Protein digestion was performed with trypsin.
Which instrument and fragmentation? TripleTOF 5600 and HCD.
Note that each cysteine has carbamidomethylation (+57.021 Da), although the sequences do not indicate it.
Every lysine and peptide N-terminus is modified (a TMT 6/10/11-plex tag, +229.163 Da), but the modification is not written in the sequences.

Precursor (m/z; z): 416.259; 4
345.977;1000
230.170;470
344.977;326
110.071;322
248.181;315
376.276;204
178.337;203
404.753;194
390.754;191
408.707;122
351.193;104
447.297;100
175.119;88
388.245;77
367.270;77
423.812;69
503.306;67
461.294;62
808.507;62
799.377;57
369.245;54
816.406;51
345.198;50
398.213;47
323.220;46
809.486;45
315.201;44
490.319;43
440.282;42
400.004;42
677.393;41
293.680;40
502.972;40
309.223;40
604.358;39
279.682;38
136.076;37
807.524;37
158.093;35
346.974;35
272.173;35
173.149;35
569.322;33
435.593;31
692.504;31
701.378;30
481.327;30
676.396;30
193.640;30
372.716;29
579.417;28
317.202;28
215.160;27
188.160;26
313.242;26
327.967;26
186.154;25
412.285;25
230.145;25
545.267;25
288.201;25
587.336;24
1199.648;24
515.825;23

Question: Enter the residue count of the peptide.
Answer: 8 residues long.

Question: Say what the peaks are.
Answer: 376.276 is y1, 367.270 is y2^2, 423.812 is y3^2, 481.327 is y4^2, 193.640 is b1^2, 293.680 is b3^2, 701.378 is b4, 351.193 is b4^2, 816.406 is b5, 408.707 is b5^2, 440.282 is b2-NH3, 569.322 is b3-NH3, 799.377 is b5-NH3, 230.170 is whole tag

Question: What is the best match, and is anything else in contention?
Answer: RAEDDLKK (0.99)